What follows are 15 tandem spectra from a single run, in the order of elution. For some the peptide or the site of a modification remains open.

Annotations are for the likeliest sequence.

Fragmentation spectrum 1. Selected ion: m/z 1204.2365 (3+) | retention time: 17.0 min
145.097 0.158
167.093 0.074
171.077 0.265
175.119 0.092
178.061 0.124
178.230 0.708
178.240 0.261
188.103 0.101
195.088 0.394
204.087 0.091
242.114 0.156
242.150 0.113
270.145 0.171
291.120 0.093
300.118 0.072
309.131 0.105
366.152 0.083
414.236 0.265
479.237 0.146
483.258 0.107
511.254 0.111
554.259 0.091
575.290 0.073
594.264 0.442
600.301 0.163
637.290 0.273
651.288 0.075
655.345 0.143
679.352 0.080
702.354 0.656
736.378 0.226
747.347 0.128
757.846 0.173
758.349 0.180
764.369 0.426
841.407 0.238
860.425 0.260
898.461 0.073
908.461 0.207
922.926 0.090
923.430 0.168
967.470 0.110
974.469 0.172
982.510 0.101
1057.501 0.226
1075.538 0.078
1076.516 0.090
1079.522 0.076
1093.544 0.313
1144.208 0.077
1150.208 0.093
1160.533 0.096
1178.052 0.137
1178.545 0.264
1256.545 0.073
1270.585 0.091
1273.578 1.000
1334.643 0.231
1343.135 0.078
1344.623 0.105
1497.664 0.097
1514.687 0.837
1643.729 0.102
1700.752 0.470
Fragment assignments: 175.119 y1, 908.461 y14++, 1160.533 y18++
Shortlist:
1) FNQEMDQLLGNMIEMWVDRMDNITQPERR at M+1: unlikely
2) ALEHTDGDHSSLIQVYEAFIQSGADEAWC(cam)QAR(+6): unlikely

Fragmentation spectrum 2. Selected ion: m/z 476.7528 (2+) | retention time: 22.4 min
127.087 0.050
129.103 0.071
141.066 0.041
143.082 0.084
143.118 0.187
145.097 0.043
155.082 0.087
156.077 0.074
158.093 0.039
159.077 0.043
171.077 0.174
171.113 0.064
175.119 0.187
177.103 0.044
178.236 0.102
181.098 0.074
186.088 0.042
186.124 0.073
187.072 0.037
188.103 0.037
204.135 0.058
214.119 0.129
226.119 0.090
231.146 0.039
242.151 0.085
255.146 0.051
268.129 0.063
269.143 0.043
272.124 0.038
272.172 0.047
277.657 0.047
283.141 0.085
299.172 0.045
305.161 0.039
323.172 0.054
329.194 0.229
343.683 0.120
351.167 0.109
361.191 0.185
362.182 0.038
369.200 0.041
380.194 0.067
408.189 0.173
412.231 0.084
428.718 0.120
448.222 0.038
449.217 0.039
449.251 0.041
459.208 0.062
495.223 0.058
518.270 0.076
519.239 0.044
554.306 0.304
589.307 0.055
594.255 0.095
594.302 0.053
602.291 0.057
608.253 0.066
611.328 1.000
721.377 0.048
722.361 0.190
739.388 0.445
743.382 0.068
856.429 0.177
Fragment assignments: 175.119 y1, 272.172 y2, 329.194 y3, 554.306 y5, 277.657 y5++, 611.328 y6, 739.388 y7, 214.119 b2, 158.093 y1-NH3, 255.146 y2-NH3, 269.143 y5-NH3++, 594.302 y6-NH3, 722.361 y7-NH3, 186.124 a2, 127.087 internal GP-CO, 155.082 internal GP, 186.088 internal QG, 226.119 internal PQ, 242.151 internal IQ, 283.141 internal QGP, 299.172 internal IQG, 380.194 internal PQGP
Shortlist:
1) (carb)-GIQGPQGPR: likely

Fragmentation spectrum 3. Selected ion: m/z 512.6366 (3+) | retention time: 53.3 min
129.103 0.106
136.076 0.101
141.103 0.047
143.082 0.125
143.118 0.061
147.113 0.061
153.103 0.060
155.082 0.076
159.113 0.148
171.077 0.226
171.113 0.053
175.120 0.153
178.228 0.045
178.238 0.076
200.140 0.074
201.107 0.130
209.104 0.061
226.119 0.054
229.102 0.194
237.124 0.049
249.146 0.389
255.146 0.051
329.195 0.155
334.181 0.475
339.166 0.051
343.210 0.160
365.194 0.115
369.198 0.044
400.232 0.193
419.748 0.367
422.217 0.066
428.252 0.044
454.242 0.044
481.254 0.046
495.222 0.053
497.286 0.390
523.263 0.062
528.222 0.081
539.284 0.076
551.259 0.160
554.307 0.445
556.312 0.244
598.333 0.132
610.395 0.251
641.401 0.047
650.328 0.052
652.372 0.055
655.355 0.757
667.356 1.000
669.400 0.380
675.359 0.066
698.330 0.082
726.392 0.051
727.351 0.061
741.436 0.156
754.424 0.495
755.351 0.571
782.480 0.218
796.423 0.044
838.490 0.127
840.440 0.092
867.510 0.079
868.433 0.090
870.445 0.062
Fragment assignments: 147.113 y1, 598.333 y5, 655.355 y6, 754.424 y7, 867.510 y8, 428.252 b4, 556.312 b5, 669.400 b6, 782.480 b7, 129.103 y1-H2O, 369.198 y7-NH3++, 141.103 b3-H2O++, 539.284 b5-NH3, 652.372 b6-NH3, 641.401 a6
Shortlist:
1) KGLEQLLVGGSH(cam)LK: likely

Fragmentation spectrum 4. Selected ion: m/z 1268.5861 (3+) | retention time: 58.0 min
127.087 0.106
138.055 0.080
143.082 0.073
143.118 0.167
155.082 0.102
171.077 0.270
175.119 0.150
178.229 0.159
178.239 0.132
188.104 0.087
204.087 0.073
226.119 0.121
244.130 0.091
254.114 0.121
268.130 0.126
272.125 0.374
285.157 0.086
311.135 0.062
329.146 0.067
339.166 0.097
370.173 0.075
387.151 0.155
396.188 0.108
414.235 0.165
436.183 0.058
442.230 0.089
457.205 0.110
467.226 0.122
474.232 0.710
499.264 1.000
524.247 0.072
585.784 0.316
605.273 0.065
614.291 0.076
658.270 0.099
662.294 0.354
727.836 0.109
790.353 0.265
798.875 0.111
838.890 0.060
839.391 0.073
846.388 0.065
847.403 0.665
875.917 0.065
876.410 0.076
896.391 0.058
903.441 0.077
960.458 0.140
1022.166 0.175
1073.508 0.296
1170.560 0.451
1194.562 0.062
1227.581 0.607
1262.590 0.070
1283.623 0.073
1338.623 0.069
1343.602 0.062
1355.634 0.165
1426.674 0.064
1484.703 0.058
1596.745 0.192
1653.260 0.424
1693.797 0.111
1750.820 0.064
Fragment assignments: 175.119 y1, 1262.590 precursor-H2O+++
Shortlist:
1) MEPTEPMEPTEPMEPTEPMEPARSAHRGGEALLR: unlikely
2) NLNLDLNEM(ox)ENWTMGLWQTC(cam)VIQEEVGMQC(cam)K(+4): unlikely

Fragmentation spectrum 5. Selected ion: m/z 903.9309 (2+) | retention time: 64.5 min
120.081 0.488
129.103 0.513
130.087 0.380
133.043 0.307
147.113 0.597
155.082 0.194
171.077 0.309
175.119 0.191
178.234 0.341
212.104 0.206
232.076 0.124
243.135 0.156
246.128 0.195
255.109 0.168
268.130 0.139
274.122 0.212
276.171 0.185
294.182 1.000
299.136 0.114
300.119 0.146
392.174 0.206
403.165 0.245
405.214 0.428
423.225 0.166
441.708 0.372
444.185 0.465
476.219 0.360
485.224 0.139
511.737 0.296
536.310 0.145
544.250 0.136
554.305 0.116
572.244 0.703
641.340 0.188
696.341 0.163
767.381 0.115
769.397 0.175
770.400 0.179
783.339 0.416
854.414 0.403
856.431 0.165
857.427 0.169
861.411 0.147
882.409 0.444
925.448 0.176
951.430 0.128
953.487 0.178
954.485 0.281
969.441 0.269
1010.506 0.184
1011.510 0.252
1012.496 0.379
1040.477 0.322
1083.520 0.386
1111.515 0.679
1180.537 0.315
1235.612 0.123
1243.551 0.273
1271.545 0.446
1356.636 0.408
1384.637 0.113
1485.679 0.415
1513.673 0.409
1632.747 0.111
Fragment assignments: 147.113 y1, 294.182 y2, 423.225 y3, 536.310 y4, 696.341 y5, 767.381 y6, 925.448 y8, 1235.612 y11, 444.185 b3, 572.244 b4, 783.339 b6, 882.409 b7, 441.708 b7++, 969.441 b8, 485.224 b8++, 1040.477 b9, 1111.515 b10, 1271.545 b11, 1384.637 b12, 1513.673 b13, 129.103 y1-H2O, 130.087 y1-NH3, 276.171 y2-H2O, 405.214 y3-H2O, 255.109 b2-NH3, 951.430 b8-H2O, 476.219 b8-H2O++, 511.737 b9-H2O++, 544.250 a4, 854.414 a7, 1083.520 a10, 1243.551 a11, 1356.636 a12, 1485.679 a13, 212.104 internal PN, 232.076 internal AC(cam), 243.135 internal LE, 246.128 internal C(cam)L-CO, 274.122 internal C(cam)L, 403.165 internal C(cam)LE, 120.081 Imm-F, 133.043 Imm-C(cam)
Shortlist:
1) DRD(cam)QPNVSAAC(cam)LEFK: possible
2) (cam)-DRDQPNVSAAC(cam)LEFK: unlikely

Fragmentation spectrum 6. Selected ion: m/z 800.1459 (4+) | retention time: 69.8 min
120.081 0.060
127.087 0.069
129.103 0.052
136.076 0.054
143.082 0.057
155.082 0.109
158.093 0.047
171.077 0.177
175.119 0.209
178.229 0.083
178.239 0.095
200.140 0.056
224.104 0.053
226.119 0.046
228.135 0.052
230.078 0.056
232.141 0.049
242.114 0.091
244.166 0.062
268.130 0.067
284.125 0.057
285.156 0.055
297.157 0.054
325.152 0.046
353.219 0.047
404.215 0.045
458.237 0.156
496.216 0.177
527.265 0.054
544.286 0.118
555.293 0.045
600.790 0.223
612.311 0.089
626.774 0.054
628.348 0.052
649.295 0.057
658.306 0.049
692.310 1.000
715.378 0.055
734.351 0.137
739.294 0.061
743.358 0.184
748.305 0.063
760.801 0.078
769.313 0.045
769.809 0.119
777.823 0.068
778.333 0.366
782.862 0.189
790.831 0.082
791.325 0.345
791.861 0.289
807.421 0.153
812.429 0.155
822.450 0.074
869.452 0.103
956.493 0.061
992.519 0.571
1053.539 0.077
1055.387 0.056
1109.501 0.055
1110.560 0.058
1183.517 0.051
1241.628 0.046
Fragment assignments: 175.119 y1, 458.237 y4, 628.348 y6, 715.378 y7, 812.429 y8, 869.452 y9, 956.493 y10, 1053.539 y11, 527.265 y11++, 1110.560 y12, 807.421 y27+++, 155.082 b2, 242.114 b3, 778.333 b9, 158.093 y1-NH3, 224.104 b3-H2O, 127.087 a2, 226.119 internal AGP, 228.135 internal VGA, 268.130 internal GPP(ox), 284.125 internal PGE, 285.156 internal GAVG, 325.152 internal GPP(ox)G
Shortlist:
1) GPSGPP(ox)GPDGNKGEP(ox)GVVGAVGTAGPSGPSGLPGER: unlikely

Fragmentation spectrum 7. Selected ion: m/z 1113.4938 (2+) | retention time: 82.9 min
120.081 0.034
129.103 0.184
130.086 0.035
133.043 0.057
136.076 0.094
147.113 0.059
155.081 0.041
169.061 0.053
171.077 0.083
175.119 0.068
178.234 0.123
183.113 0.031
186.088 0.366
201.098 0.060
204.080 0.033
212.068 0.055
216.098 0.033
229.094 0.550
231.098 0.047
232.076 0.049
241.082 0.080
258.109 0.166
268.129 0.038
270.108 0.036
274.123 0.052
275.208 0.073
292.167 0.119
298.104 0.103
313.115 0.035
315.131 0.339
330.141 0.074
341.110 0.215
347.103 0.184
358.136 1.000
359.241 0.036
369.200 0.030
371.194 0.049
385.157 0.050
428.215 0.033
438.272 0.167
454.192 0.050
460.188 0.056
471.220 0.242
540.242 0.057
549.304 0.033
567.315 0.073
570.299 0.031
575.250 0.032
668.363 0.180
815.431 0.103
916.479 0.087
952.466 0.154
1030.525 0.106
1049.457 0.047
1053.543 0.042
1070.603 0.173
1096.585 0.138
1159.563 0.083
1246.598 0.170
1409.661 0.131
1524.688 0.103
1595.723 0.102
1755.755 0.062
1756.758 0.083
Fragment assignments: 147.113 y1, 275.208 y2, 438.272 y3, 567.315 y4, 668.363 y5, 815.431 y6, 916.479 y7, 1030.525 y8, 1159.563 y9, 1246.598 y10, 1409.661 y11, 1524.688 y12, 1595.723 y13, 1755.755 y14, 229.094 b2, 358.136 b3, 471.220 b4, 129.103 y1-H2O, 130.086 y1-NH3, 549.304 y4-H2O, 212.068 b2-NH3, 341.110 b3-NH3, 454.192 b4-NH3, 201.098 a2, 330.141 a3, 204.080 internal C(cam)A-CO, 216.098 internal NT, 231.098 internal TE, 232.076 internal C(cam)A, 258.109 internal QE, 274.123 internal LC(cam), 292.167 internal YK, 347.103 internal C(cam)AD, 371.194 internal QEL, 460.188 internal LC(cam)AD, 120.081 Imm-F, 133.043 Imm-C(cam), 136.076 Imm-Y, 1756.758 y14 isotope
Shortlist:
1) (carb)-GQELC(cam)ADYSENTFTEYKK: likely

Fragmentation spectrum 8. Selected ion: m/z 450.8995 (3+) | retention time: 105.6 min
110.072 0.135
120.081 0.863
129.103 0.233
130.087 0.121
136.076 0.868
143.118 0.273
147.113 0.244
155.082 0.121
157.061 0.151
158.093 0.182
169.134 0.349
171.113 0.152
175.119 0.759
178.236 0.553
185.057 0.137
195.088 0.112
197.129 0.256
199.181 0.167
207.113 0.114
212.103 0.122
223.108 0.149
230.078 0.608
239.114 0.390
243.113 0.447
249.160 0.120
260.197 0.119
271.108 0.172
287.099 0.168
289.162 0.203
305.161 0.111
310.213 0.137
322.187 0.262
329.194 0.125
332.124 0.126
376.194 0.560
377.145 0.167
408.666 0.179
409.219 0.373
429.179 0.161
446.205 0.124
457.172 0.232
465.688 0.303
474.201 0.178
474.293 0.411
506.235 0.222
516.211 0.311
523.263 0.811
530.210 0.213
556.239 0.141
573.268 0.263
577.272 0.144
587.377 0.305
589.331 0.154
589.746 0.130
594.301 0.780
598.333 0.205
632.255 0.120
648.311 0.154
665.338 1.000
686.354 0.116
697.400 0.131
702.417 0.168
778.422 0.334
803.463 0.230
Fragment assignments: 175.119 y1, 322.187 y2, 409.219 y3, 523.263 y4, 594.301 y5, 665.338 y6, 778.422 y7, 230.078 b2, 377.145 b3, 474.201 b4, 573.268 b5, 686.354 b6, 158.093 y1-NH3, 305.161 y2-NH3, 506.235 y4-NH3, 577.272 y5-NH3, 648.311 y6-NH3, 457.172 b4-NH3, 556.239 b5-NH3, 446.205 a4, 169.134 internal PV-CO, 197.129 internal PV, 310.213 internal PVL, 120.081 Imm-F
Shortlist:
1) NN(deam)FPVLAANSFR: likely
2) N(deam)NFPVLAANSFR: unlikely

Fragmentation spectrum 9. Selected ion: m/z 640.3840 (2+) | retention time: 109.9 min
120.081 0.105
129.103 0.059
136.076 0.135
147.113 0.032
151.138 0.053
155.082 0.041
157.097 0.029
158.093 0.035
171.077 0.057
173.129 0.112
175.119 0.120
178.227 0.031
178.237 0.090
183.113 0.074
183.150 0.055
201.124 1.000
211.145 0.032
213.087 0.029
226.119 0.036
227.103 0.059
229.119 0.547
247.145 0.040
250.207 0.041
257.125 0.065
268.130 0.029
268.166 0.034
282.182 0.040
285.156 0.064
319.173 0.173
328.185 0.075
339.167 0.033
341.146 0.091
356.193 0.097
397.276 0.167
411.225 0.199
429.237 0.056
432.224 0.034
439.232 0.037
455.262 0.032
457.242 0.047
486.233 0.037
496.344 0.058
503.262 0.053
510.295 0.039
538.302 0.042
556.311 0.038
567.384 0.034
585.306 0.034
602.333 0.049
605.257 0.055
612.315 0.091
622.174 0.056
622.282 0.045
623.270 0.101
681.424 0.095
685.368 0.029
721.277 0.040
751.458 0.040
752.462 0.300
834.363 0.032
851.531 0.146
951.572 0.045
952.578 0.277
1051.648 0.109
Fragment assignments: 151.138 y1, 250.207 y2, 397.276 y3, 496.344 y4, 567.384 y5, 681.424 y6, 752.462 y7, 851.531 y8, 952.578 y9, 1051.648 y10, 229.119 b2, 328.185 b3, 429.237 b4, 411.225 b4-H2O, 510.295 b5-H2O, 201.124 a2, 247.145 internal VF, 257.125 internal ANA, 285.156 internal VAN, 356.193 internal VANA, 432.224 internal NAVF, 120.081 Imm-F
Shortlist:
1) DIVTVANAVFVK(+4): confident
Molecular formula: C59H94[2H]4N14O17
Calculated monoisotopic mass: 1278.7485 Da

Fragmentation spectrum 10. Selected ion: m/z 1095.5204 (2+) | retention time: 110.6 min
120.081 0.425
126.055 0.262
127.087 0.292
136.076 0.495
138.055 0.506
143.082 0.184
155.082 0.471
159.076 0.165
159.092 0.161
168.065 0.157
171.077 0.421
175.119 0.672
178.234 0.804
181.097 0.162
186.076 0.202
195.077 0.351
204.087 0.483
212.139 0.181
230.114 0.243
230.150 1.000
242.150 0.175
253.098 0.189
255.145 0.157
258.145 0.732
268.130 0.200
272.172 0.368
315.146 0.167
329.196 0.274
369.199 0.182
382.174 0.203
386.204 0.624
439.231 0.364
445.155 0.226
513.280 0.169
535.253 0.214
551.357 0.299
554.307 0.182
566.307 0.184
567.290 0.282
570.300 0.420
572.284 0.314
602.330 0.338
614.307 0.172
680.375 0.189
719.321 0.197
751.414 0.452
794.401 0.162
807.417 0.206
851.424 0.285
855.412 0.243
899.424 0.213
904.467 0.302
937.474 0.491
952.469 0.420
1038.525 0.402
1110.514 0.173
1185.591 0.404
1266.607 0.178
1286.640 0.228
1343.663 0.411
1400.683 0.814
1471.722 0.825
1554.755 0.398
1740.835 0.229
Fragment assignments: 175.119 y1, 439.231 y3, 567.290 y4, 680.375 y5, 751.414 y6, 937.474 y8, 1038.525 y9, 1185.591 y10, 1286.640 y11, 1343.663 y12, 1400.683 y13, 1471.722 y14, 258.145 b2, 386.204 b3, 572.284 b4, 719.321 b5, 1554.755 y15-CH4SO, 1740.835 y16-CH4SO, 230.150 a2, 159.076 internal GT, 242.150 internal LQ, 315.146 internal QW, 120.081 Imm-F, 136.076 Imm-Y, 159.092 Imm-W
Shortlist:
1) (cam)-SLQWM(ox)AGGTFTGEALQYTR: likely

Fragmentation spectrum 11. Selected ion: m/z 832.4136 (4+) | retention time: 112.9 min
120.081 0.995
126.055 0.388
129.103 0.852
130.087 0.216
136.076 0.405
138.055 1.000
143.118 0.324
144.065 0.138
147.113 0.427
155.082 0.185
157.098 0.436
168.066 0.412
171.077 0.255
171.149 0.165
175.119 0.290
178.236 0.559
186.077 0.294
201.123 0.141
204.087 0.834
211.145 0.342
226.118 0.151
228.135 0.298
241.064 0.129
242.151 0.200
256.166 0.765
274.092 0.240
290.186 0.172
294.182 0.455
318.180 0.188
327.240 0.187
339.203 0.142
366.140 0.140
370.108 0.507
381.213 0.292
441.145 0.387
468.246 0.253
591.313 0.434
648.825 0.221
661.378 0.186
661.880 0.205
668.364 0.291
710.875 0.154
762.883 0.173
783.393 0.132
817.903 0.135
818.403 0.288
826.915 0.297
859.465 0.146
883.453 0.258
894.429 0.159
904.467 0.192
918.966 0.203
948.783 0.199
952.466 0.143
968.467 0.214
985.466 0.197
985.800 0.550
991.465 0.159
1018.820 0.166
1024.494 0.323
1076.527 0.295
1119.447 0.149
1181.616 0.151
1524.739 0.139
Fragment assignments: 147.113 y1, 294.182 y2, 381.213 y3, 468.246 y4, 668.364 y6, 783.393 y7, 1181.616 y10, 591.313 y10++, 648.825 y11++, 762.883 y13++, 826.915 y14++, 883.453 y15++, 918.966 y16++, 894.429 y23+++, 948.783 y24+++, 991.465 y25+++, 1024.494 y26+++, 1076.527 y28+++, 157.098 b2, 256.166 b3, 130.087 y1-NH3, 817.903 y14-H2O++, 818.403 y14-NH3++, 129.103 a2, 201.123 internal SL, 228.135 internal VQ, 242.151 internal IQ, 120.081 Imm-F, 136.076 Imm-Y
Shortlist:
1) VGVVQYSH(cam)EGTFEAIQLDDERIDSLSSFK: possible
2) VGVVQYSHE(cam)GTFEAIQLDDERIDSLSSFK: unlikely
3) VGVVQYSHEGTFE(cam)AIQLDDERIDSLSSFK: unlikely

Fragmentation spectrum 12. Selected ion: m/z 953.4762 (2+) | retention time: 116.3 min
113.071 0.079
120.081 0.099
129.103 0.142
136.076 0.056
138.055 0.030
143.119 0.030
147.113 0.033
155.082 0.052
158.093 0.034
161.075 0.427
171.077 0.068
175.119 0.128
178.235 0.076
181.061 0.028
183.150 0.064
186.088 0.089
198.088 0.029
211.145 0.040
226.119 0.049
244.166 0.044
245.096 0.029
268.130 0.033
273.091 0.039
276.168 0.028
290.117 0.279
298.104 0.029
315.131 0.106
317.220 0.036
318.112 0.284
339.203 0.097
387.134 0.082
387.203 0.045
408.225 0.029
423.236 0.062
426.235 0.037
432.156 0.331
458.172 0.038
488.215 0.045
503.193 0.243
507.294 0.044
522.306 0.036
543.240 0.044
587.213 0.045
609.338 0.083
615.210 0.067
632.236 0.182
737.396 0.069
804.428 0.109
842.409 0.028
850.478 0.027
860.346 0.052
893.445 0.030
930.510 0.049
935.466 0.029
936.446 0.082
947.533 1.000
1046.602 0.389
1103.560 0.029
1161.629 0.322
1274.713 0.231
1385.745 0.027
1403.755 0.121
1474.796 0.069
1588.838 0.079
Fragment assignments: 175.119 y1, 276.168 y2, 423.236 y3, 522.306 y4, 609.338 y5, 737.396 y6, 850.478 y7, 947.533 y8, 1046.602 y9, 1161.629 y10, 1274.713 y11, 1403.755 y12, 1474.796 y13, 1588.838 y14, 318.112 b2, 432.156 b3, 503.193 b4, 632.236 b5, 860.346 b7, 158.093 y1-NH3, 930.510 y8-NH3, 1385.745 y12-H2O, 615.210 b5-NH3, 161.075 a1, 290.117 a2, 183.150 internal PI-CO, 186.088 internal NA, 211.145 internal PI, 315.131 internal ENA, 339.203 internal PIQ, 426.235 internal PIQS, 120.081 Imm-F
Shortlist:
1) (cam)-MENAELDVPIQSVFTR: likely
2) ME(cam)NAELDVPIQSVFTR: unlikely

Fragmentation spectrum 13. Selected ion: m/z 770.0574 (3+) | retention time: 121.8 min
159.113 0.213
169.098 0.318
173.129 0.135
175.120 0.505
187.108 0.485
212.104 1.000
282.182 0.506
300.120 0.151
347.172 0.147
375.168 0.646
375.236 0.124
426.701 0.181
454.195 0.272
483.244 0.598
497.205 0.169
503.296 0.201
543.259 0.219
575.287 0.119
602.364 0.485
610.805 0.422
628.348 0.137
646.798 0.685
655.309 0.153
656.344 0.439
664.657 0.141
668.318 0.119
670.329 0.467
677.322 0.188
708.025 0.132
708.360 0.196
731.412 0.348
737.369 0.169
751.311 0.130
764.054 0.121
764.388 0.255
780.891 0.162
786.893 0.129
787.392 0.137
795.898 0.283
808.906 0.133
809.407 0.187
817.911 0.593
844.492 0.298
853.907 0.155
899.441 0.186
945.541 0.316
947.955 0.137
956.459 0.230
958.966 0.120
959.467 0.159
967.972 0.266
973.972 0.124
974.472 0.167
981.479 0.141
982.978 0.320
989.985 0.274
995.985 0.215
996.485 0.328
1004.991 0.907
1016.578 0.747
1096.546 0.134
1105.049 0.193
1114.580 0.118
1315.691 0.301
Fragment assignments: 175.120 y1, 375.236 y3, 503.296 y4, 602.364 y5, 731.412 y6, 844.492 y7, 945.541 y8, 1016.578 y9, 677.322 y12++, 817.911 y15++, 899.441 y16++, 956.459 y17++, 1004.991 y18++, 670.329 y18+++, 708.025 y19+++, 1105.049 y20++, 187.108 b2, 668.318 y12-H2O++, 808.906 y15-H2O++, 947.955 y17-NH3++, 995.985 y18-H2O++, 996.485 y18-NH3++, 169.098 b2-H2O, 282.182 b3-H2O, 656.344 b6-H2O, 159.113 a2, 764.054 precursor-H2O+++, 764.388 precursor-NH3+++, 212.104 internal PN, 375.168 internal PNY, 543.259 internal PNYPA, 708.360 y19+++ isotope, 809.407 y15-H2O++ isotope
Shortlist:
1) VSLPNYPAIPSDATLEVQSLR plus a calcium ion in place of two protons (+37.947 Da), site not determined: probable

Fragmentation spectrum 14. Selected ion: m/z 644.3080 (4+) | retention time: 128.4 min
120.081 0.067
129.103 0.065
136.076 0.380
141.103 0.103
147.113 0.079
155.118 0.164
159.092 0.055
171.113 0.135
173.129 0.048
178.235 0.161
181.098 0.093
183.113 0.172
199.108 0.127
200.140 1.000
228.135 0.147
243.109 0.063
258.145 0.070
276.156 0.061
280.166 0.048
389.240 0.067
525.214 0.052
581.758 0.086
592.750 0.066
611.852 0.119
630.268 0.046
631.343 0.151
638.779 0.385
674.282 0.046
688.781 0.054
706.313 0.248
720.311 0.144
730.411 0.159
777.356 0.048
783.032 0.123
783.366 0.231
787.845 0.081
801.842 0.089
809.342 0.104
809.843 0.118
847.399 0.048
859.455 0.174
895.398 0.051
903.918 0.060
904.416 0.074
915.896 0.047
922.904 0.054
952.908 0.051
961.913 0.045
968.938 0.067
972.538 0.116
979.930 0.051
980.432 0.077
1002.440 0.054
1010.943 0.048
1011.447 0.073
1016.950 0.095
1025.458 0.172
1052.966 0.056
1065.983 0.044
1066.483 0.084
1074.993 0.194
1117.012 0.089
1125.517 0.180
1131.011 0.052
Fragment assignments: 147.113 y1, 276.156 y2, 389.240 y3, 631.343 y5, 730.411 y6, 859.455 y7, 972.538 y8, 903.918 y14++, 1025.458 y16++, 1074.993 y17++, 1125.517 y18++, 228.135 b2, 129.103 y1-H2O, 258.145 y2-H2O, 895.398 y14-NH3++, 1016.950 y16-NH3++, 1065.983 y17-H2O++, 1066.483 y17-NH3++, 1117.012 y18-NH3++, 200.140 a2, 171.113 internal PT-CO, 181.098 internal PT-H2O, 199.108 internal PT, 243.109 internal NQ, 136.076 Imm-Y, 904.416 y14++ isotope
Shortlist:
1) NIPTVNENLENYYLEVNQLEK, carrying a calcium ion in place of two protons (+37.947 Da) at an undetermined site: probable

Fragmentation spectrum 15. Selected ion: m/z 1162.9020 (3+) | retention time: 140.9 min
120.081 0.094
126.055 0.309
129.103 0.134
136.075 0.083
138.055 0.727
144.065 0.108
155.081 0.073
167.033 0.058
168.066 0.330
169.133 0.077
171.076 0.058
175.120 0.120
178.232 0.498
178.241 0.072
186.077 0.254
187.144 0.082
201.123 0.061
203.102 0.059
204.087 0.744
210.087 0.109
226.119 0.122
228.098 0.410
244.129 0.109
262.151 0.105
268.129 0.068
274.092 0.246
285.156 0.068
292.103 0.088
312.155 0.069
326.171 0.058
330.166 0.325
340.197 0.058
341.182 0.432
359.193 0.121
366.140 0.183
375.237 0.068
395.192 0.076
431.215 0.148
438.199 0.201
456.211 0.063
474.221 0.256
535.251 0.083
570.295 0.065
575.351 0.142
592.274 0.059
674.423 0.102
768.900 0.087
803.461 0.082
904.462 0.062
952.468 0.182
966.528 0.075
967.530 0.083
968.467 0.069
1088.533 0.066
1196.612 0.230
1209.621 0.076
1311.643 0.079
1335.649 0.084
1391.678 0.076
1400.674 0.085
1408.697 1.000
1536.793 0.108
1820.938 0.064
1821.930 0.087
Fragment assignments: 175.120 y1, 262.151 y2, 375.237 y3, 575.351 y5, 674.423 y6, 803.461 y7, 966.528 y8, 1196.612 y10, 1311.643 y11, 1408.697 y12, 1536.793 y13, 768.900 y13++, 1820.938 y16, 1335.649 y23++, 359.193 b3, 474.221 b4, 1088.533 b19++, 1391.678 y12-NH3, 228.098 b2-H2O, 341.182 b3-H2O, 456.211 b4-H2O, 285.156 internal IGN, 312.155 internal TID-H2O, 330.166 internal TID, 136.075 Imm-Y, 967.530 y8 isotope, 1821.930 y16 isotope
Shortlist:
1) (carb)-TTIDLTEDENQYSIGNLKPDTEYEVSLISR: probable
Molecular formula: C149H236N38O58
Calculated monoisotopic mass: 3485.6686 Da

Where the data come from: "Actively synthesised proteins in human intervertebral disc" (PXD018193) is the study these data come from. Sample origin: Homo sapiens. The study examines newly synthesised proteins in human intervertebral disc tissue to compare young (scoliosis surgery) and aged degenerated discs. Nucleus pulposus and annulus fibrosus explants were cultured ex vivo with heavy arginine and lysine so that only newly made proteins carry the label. Sample details: material: annulus fibrosus; clinical group: adolescent idiopathic scoliosis (young, non-degenerated); treatment: ex vivo explant culture with heavy arginine and lysine in hypoxia (1% oxygen); time: 7 days; medium: arginine- and lysine-free alpha-MEM with 10% dialysed FBS, Arg6 and Lys4. Enzymatic digestion was performed using trypsin. Fragmentation was carried out by HCD, with Orbitrap Fusion Lumos as the instrument.